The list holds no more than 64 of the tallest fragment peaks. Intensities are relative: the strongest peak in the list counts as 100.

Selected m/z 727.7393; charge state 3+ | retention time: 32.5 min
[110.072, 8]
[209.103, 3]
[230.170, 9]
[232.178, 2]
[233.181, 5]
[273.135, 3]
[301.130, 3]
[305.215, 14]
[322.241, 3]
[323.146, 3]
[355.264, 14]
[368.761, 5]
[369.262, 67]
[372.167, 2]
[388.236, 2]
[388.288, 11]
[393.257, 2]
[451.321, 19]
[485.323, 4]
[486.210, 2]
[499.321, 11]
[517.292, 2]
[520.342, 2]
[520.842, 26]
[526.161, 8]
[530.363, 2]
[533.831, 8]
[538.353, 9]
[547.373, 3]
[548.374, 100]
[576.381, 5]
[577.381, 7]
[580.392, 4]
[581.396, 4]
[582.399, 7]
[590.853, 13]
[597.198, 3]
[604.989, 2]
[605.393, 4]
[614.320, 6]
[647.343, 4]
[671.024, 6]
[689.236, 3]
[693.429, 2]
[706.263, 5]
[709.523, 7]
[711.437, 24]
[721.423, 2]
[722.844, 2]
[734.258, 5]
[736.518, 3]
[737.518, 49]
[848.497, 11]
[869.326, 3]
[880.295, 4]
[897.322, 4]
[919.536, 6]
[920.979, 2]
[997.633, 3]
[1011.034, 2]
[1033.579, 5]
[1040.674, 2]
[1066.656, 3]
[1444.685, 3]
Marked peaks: 451.32 = y1, 548.37 = y2, 711.44 = y3, 848.50 = y4, 919.54 = y5, 1033.58 = y6, 517.29 = y6++, 1444.69 = y9, 722.84 = y9++, 737.52 = b1, 369.26 = b1++, 997.63 = b3, 499.32 = b3++, 530.36 = y2-H2O, 693.43 = y3-H2O, 709.52 = a1, 209.10 = int(AH), 273.14 = int(HY-CO), 301.13 = int(HY), 323.15 = int(NAH), 372.17 = int(AHY), 486.21 = int(NAHY), 526.16 = int(PYC(+47.98)N), 597.20 = int(PYC(+47.98)NA), 734.26 = int(PYC(+47.98)NAH), 110.07 = immonium H, 305.22 = whole tag
Peptide call: (+304.21)-K(+304.21)PYC(+47.98)NAHYPK(+304.21), 90%
Error: +4.2 ppm
Intensity explained: 65%
Bond coverage: 8 of 9
Measured neutral mass: 2180.196 Da

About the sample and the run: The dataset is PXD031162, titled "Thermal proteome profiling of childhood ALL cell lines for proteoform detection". Source organism: Homo sapiens. Sample details: material: cells; health: childhood B cell precursor acute lymphoblastic leukemia; extract: soluble protein after heat treatment; fraction: 55. Proteins were subjected to digestion with trypsin. Acquisition: HCD on Q Exactive HF.